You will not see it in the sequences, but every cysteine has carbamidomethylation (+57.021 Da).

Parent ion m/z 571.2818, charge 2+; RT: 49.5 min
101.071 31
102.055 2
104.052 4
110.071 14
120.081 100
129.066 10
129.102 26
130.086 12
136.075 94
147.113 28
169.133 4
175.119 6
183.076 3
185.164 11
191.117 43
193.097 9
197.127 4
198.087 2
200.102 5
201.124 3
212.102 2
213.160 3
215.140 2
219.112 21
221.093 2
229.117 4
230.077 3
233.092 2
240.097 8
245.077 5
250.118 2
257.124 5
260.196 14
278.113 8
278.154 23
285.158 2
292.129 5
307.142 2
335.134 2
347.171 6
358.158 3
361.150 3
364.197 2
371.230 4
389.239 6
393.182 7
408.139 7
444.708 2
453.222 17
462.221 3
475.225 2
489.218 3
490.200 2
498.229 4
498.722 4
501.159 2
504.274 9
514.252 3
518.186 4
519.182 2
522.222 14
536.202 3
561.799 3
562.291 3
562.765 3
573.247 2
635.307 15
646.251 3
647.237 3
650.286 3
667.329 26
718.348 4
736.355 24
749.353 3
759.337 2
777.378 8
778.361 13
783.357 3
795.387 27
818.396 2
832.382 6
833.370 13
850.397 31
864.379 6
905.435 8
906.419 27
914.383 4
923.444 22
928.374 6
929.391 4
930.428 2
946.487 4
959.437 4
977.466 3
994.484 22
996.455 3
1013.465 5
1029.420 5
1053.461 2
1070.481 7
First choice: FAQQYDELK
Est. probability: 99%
Modified residues: none | Calculated mass: 1140.5451 Da | Cleavages seen: 7 of 8 | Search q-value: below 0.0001 | Neutral mass: 1140.549 Da | Order not shown by the fragments: Y5-D6
Assignments: 120.081 imm. F | 136.075 imm. Y | 191.117 a2 | 101.071 imm. Q | 147.113 y1 | 795.387 y6 | 906.419 y7-NH3 | 667.329 y5 | 129.102 y1-H2O | 994.484 y8 | 923.444 y7 | 219.112 b2 | 453.222 y7-H2O^2 | 260.196 y2 | 778.361 y6-NH3 | 130.086 y1-NH3 | 905.435 y7-H2O | 777.378 y6-H2O | 408.139 int(YDE) | 389.239 y3 | 347.171 b3 | 257.124 int(QQ) | 200.102 int(AQ) | 245.077 int(DE) | 371.230 y3-H2O | 562.765 precursor-NH3^2 | 358.158 int(DEL) | 102.055 imm. E | 475.225 b4
Probably mixed in: AGYNTIEDMK (2+), giving 129.066 b2 | 278.154 y2 | 292.129 b3 | 393.182 y3 | 522.222 y4 | 635.307 y5 | 736.355 y6 | 850.397 y7 | 1013.465 y8 | 1070.481 y9

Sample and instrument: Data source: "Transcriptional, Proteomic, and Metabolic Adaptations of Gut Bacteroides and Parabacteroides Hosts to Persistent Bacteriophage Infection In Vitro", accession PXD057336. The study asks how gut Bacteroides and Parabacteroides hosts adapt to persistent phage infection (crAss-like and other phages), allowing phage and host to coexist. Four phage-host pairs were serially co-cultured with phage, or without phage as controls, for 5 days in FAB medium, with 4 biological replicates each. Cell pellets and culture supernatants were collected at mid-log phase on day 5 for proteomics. Proteolysis was carried out with trypsin. Data were collected with HCD fragmentation on Orbitrap Exploris 480.